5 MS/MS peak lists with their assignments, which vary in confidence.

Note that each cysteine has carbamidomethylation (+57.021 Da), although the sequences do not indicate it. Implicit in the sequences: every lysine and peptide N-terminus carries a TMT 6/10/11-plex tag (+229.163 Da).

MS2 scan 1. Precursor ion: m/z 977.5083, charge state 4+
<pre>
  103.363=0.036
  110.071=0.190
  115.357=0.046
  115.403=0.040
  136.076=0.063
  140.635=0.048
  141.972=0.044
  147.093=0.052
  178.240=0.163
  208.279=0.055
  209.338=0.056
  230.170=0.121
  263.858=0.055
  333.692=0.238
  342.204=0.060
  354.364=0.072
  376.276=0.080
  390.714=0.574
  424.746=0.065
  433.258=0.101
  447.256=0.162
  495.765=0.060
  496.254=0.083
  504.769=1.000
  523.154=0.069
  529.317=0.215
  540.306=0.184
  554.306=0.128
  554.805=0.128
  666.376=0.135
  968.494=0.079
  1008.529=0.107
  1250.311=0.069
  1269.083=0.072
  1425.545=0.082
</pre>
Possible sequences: unassigned

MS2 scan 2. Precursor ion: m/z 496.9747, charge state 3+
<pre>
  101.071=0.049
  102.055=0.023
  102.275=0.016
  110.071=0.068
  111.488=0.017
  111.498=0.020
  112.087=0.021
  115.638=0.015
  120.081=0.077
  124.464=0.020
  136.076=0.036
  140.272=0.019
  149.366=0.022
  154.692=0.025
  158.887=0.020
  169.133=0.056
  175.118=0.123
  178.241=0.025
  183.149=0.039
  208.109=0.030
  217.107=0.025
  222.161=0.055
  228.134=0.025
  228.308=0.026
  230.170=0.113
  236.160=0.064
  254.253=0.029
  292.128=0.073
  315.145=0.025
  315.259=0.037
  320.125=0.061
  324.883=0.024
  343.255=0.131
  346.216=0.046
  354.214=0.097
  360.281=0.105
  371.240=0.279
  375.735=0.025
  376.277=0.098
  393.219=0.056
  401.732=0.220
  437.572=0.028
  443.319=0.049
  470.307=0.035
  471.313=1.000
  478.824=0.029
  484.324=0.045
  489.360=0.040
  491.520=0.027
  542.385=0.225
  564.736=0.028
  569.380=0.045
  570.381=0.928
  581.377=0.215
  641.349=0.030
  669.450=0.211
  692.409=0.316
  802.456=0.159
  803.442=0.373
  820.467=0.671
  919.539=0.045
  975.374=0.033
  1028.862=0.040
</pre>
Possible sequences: none found

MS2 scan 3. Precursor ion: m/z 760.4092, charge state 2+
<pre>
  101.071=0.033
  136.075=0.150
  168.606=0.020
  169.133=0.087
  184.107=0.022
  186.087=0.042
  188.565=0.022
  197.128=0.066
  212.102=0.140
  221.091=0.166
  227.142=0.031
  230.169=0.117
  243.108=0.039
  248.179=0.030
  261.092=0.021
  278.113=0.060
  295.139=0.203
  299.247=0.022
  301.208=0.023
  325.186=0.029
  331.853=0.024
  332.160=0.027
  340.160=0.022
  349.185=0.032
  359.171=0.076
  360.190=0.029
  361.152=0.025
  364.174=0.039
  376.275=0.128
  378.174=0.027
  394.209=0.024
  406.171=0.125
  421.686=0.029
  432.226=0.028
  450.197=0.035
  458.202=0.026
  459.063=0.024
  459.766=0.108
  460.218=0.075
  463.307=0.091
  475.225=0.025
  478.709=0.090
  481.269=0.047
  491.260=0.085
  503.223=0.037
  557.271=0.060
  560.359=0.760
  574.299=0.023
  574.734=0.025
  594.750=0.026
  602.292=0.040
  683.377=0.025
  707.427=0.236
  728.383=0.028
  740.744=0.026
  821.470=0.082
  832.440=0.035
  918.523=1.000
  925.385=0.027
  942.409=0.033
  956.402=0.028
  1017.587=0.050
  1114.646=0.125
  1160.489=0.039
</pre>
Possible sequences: unknown

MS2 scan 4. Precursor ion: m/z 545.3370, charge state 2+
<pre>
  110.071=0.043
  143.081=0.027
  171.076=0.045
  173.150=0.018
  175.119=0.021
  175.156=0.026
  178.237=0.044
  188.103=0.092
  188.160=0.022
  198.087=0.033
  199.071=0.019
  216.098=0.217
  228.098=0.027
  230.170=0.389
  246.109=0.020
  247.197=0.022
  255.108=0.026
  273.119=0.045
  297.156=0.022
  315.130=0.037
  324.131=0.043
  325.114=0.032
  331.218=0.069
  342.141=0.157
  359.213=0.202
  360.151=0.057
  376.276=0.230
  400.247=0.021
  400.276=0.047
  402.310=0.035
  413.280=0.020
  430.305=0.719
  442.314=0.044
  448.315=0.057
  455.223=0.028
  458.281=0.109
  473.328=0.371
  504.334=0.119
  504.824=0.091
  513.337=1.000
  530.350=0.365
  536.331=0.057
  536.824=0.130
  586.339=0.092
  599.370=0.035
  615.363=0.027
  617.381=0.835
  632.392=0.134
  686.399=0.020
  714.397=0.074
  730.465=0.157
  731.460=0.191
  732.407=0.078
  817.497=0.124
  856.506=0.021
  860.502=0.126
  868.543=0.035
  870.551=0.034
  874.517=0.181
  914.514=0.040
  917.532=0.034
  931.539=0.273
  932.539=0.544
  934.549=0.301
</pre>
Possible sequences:
- TAASGPK, 0.55
Fragment ions: int ASG-H2O 198.087; int ASG 216.098; cleaved tag 230.170; b1 331.218; y1 376.276; y2 473.328; y3 530.350; prec-H2O++ 536.331; prec-NH3++ 536.824; y4-H2O 599.370; y4 617.381; a6 686.399; b6 714.397

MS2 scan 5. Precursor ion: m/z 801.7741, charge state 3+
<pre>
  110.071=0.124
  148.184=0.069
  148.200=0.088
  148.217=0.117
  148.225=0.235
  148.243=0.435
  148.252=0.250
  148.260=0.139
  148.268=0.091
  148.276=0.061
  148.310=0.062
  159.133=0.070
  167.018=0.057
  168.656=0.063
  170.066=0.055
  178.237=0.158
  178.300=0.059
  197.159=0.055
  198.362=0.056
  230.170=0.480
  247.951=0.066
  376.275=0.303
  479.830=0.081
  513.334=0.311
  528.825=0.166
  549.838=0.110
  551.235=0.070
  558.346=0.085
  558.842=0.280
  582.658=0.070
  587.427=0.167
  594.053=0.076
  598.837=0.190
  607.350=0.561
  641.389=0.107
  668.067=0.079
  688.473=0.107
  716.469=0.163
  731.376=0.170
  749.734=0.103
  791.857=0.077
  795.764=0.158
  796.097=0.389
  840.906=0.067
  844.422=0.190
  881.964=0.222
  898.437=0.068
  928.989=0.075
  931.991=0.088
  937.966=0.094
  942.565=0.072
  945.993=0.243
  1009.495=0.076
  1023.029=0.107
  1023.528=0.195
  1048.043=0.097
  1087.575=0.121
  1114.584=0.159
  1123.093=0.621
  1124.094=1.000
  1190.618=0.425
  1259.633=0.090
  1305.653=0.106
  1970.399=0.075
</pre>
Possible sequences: none found

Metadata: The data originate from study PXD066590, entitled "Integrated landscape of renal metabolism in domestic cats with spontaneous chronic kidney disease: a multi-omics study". Sample source (organism): Felis catus. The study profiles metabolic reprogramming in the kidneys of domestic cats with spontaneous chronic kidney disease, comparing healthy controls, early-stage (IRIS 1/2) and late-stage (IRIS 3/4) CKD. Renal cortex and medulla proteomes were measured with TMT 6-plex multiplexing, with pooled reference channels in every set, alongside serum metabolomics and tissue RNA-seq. Recorded for this sample: material: kidney medulla. The protease used was trypsin. The mass spectrometer used for acquisition was Orbitrap Fusion Lumos.